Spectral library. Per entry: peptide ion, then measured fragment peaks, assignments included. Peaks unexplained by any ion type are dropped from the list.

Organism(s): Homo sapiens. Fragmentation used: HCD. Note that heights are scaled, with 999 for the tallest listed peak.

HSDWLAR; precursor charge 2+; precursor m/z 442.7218
110.071 999 imm(H)
158.092 41 y1-NH3
159.091 64 imm(W)
175.119 216 y1
197.103 54 a2
225.098 170 b2
229.129 38 y2-NH3
246.155 31 y2
340.124 48 b3
342.214 28 y3-NH3
359.240 37 y3
389.145 49 internal SDW
433.716 347 precursor-H2O++
545.319 415 y4
660.345 280 y5
729.365 31 y6-H2O
747.377 723 y6
P(correct): 0.99